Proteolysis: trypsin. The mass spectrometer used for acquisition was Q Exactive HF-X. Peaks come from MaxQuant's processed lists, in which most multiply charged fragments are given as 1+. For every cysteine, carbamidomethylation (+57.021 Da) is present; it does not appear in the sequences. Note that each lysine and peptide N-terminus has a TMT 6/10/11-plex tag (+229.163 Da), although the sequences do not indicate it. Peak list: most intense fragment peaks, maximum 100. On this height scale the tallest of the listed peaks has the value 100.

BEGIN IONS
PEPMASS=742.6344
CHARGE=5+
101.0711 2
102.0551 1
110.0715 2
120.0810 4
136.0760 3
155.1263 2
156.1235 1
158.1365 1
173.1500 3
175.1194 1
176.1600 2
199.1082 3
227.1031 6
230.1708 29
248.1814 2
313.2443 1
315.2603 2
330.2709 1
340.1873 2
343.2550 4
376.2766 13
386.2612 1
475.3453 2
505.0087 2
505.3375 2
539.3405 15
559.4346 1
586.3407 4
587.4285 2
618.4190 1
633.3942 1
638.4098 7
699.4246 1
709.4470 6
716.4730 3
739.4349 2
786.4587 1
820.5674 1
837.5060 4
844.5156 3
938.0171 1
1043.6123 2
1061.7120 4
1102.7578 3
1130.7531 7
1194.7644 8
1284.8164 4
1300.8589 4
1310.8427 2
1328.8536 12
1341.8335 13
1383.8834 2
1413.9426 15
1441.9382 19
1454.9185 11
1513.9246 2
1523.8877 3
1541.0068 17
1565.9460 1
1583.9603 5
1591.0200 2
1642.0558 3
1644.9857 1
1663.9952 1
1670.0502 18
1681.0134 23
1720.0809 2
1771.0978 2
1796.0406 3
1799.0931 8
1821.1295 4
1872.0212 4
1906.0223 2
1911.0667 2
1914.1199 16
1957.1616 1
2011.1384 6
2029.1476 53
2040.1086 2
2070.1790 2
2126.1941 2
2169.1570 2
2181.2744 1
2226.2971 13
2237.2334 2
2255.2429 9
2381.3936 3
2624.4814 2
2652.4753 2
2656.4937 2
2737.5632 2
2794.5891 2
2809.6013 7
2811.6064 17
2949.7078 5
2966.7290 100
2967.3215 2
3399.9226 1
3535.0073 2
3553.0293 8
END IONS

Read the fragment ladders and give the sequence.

The uncharged mass of the precursor at m/z 742.6344 (5+) is 3708.136 Da.

The y series goes from the C-terminus, and its starting value is water plus a proton (19.018):
y1 376.2766: +357.2588 = K(+229.16)
y2 539.3405: +163.0639 = Y
y3 638.4098: +99.0693 = V
y4 709.4470: +71.0372 = A
y5 837.5060: +128.0590 = Q
y6 1194.7644: +357.2584 = K(+229.16)
y7 1341.8335: +147.0691 = F
y8 1454.9185: +113.0850 = L/I
y9 1583.9603: +129.0418 = E
y10 1681.0134: +97.0531 = P
y11 1796.0406: +115.0272 = D
y12 1911.0667: +115.0261 = D
y13 2040.1086: +129.0419 = E
y14 2169.1570: +129.0484 = E
The gap from the last y ion to the whole peptide (MH+) is 1539.99, which corresponds to an unresolved gap

b series, N-terminal end first, starting from the mass of a proton (1.007):
b1 587.4285: +586.4212 = K(+229.16) with the terminal +229.16
b2 716.4730: +129.0445 = E
b4 1130.7531: +414.2801 = possibly G + K(+229.16) (order not shown)
b6 1328.8536: +198.1005 = possibly P + T (order not shown)
b7 1441.9382: +113.0846 = L/I
b8 1541.0068: +99.0686 = V
b9 1670.0502: +129.0434 = E
b10 1799.0931: +129.0429 = E
b11 1914.1199: +115.0268 = D
b12 2029.1476: +115.0277 = D
b13 2126.1941: +97.0465 = P
b14 2255.2429: +129.0488 = E

That gives KE[414.2801][198.1005]LVEEDDPELFKQAVYK; these steps do not settle the rest. L stands for leucine or isoleucine, which have the same mass.

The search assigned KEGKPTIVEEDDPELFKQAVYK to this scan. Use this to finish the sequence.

Gap 414.2801 -> GK[+229.1629] (414.279)
Gap 198.1005 -> PT (198.100)
Total: 3708.136 Da calculated, 3708.136 Da from the precursor.

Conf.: firm, 99%
Marked peaks: 2029.1476 b12, 230.1708 cleaved tag, 1681.0134 y10, 1441.9382 b7, 1670.0502 b9, 1541.0068 b8, 1914.1199 b11, 539.3405 y2, 1413.9426 a7, 376.2766 y1, 1341.8335 y7, 1328.8536 b6, 1454.9185 y8, 2255.2429 b14, 1799.0931 b10, 1194.7644 y6, 638.4098 y3, 1130.7531 b4, 2011.1384 b12-H2O, 227.1031 int(PE), 709.4470 y4, 1583.9603 y9, 1300.8589 a6, 120.0810 imm F, 837.5060 y5, 199.1082 int(PT), 1102.7578 a4, 844.5156 int(PELFK), 1796.0406 y11, 136.0760 imm Y, 1642.0558 a9, 716.4730 b2, 2126.1941 b13, 587.4285 b1, 340.1873 int(PEL), 505.3375 int(FK), 1310.8427 b6-H2O, 1911.0667 y12, 1771.0978 a10, 2237.2334 b14-H2O, 2169.1570 y14, 101.0711 imm Q, 2040.1086 y13, 102.0551 imm E, 1565.9460 y9-H2O, 633.3942 int(FKQ), 1663.9952 y10-NH3, 618.4190 int(LFK), 559.4346 a1